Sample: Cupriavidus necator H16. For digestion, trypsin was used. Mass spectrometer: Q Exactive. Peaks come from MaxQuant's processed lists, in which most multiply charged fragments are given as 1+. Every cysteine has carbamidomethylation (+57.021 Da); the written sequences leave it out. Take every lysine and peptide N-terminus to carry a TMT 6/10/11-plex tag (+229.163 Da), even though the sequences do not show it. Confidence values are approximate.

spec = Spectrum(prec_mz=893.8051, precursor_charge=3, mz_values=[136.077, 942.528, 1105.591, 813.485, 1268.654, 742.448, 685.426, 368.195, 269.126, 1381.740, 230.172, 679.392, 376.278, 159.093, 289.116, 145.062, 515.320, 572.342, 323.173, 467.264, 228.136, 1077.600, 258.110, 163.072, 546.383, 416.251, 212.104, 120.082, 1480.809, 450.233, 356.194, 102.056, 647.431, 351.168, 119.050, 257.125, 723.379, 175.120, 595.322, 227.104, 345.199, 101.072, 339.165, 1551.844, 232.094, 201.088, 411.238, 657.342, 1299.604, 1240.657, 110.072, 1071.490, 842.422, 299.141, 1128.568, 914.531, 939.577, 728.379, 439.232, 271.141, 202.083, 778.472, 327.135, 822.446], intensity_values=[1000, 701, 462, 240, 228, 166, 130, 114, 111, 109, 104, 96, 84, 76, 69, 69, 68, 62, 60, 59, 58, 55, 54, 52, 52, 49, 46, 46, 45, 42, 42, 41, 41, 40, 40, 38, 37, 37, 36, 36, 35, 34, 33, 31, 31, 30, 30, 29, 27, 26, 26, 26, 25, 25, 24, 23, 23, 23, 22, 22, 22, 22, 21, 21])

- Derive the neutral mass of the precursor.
  The neutral mass is 2678.393 Da, from (m/z − 1.00728) × 3.

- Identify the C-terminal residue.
  S (serine).

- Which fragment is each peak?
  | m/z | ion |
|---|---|
| 163.072 | y2 +GS |
| 1128.568 | y12 |
| 416.251 | b1 +W |
| 515.320 | b2 +V |
| 572.342 | b3 +G |
| 685.426 | b4 +I |
| 742.448 | b5 +G |
| 813.485 | b6 +A |
| 942.528 | b7 +E |
| 1105.591 | b8 +Y |
| 1268.654 | b9 +Y |
| 1381.740 | b10 +L |
| 1480.809 | b11 +V |
| 1551.844 | b12 +A |
| 145.062 | y2-H2O |
| 232.094 | y3-H2O |
| 289.116 | y4-H2O |
| 914.531 | a7 |
| 1077.600 | a8 |
| 1240.657 | a9 |
| 201.088 | AE internal |
| 202.083 | GSG internal |
| 212.104 | PN internal |
| 228.136 | VQ internal |
| 257.125 | QQ internal |
| 258.110 | GAE internal |
| 269.126 | PNG internal |
| 271.141 | NGV internal |
| 299.141 | YY-CO internal |
| 327.135 | YY internal |
| 356.194 | VQQ internal |
| 368.195 | PNGV internal |
| 467.264 | PNGVV internal |
| 595.322 | PNGVVQ internal |
| 101.072 | Imm-Q |
| 102.056 | Imm-E |
| 136.077 | Imm-Y |
| 159.093 | Imm-W |
| 230.172 | intact tag |

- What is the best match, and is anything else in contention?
  WVGIGAEYYLVAPNGVVQQVGSGS - 0.99